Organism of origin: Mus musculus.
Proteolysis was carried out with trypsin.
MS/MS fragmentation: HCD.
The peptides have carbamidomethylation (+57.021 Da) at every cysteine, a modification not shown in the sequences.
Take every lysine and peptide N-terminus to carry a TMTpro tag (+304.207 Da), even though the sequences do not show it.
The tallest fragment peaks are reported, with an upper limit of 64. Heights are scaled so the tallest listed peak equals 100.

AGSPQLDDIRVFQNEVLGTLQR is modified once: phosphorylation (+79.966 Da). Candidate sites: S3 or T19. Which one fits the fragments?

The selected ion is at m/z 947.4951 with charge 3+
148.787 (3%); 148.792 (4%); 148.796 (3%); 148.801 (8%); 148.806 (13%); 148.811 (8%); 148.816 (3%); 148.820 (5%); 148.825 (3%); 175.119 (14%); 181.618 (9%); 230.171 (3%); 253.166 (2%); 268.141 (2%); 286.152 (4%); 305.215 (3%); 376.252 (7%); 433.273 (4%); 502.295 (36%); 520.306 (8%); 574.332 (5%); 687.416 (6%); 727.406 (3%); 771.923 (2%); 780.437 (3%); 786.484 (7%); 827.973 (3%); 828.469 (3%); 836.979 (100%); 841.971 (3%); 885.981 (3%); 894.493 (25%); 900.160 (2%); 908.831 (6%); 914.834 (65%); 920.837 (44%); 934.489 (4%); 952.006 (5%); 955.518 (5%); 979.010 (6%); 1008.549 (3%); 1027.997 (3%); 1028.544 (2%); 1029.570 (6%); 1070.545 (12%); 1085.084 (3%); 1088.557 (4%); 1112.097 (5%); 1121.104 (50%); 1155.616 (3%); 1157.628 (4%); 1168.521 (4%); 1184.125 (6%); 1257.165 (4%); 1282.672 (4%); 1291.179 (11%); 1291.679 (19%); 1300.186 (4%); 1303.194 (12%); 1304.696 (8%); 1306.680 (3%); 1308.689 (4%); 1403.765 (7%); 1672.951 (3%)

The site is S3: AGS[Phospho]PQLDDIRVFQNEVLGTLQR. Checked against y14^2 at 836.979, y15^2 at 894.493 and y19^2 at 1121.104: S3 fits, no fit for T19.

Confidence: 99%
Labelled peaks: [(175.119, "y1"), (574.332, "y5"), (687.416, "y6"), (786.484, "y7"), (1029.570, "y9"), (1157.628, "y10"), (1304.696, "y11"), (1403.765, "y12"), (780.437, "y13^2"), (1672.951, "y14"), (836.979, "y14^2"), (894.493, "y15^2"), (952.006, "y16^2"), (1008.549, "y17^2"), (1121.104, "y19^2"), (376.252, "b1"), (433.273, "b2"), (1168.521, "b8"), (1027.997, "b15^2"), (286.152, "y2-NH3"), (771.923, "y13-NH3^2"), (827.973, "y14-H2O^2"), (828.469, "y14-NH3^2"), (885.981, "y15-NH3^2"), (1112.097, "y19-H2O^2"), (1155.616, "y20-H3PO4^2"), (1184.125, "y21-H3PO4^2"), (502.295, "b3-H3PO4"), (727.406, "b5-H3PO4"), (955.518, "b7-H3PO4"), (1070.545, "b8-H3PO4"), (979.010, "b15-H3PO4^2"), (1028.544, "b16-H3PO4^2"), (1085.084, "b17-H3PO4^2"), (914.834, "precursor-H3PO4^3"), (305.215, "cleaved tag")]